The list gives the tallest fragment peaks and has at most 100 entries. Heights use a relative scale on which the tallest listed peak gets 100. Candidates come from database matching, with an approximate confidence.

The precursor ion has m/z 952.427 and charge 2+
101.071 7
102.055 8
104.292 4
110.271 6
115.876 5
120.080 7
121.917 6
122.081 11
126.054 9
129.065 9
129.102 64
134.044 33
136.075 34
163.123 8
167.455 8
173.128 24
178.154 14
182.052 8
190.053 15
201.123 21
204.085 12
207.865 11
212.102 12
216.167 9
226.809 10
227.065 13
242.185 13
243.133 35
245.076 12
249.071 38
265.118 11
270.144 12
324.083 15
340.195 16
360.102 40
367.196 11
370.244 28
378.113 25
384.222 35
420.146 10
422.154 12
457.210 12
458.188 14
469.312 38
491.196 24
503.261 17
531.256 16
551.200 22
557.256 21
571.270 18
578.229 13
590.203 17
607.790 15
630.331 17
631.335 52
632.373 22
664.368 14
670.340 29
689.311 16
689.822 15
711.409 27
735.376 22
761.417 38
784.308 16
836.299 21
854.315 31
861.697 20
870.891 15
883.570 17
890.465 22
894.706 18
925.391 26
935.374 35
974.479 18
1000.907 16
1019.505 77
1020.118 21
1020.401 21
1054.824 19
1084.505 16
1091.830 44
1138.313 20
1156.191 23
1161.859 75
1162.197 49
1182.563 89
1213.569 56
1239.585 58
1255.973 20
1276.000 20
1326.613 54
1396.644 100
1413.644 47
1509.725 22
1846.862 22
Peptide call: IKQVYEEEYGSSLEDD
P(correct): 0.99
Competing matches: none in contention
PTMs: none
Calculated monoisotopic mass: 1902.8371 Da
Bond coverage: 14 of 15
Residues the ladder does not order: I1-K2
Interpreted peaks: 101.071 Imm-Q; 102.055 Imm-E; 134.044 y1+; 136.075 Imm-Y; 242.185 b2+; 249.071 y2+; 360.102 y3-H2O+; 370.244 b3+; 378.113 y3+; 422.154 internal YEE; 469.312 b4+; 491.196 y4+; 551.200 internal YEEE; 578.229 y5+; 632.373 b5+; 761.417 b6+; 890.465 b7+; 1019.505 b8+; 1182.563 b9+; 1239.585 b10+; 1326.613 b11+; 1413.644 b12+

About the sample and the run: Sample conditions: organism: Homo sapiens infected with Mycobacterium bovis BCG; strain: THP-1; material: macrophage-like cells (PMA-differentiated); treatment: infection with BCG-GFP; extract: HLA class I-bound peptides (W6/32 immunoprecipitation); fraction: pooled odd HPLC fractions. Undigested sample; no protease applied. The instrument was Orbitrap Fusion Lumos.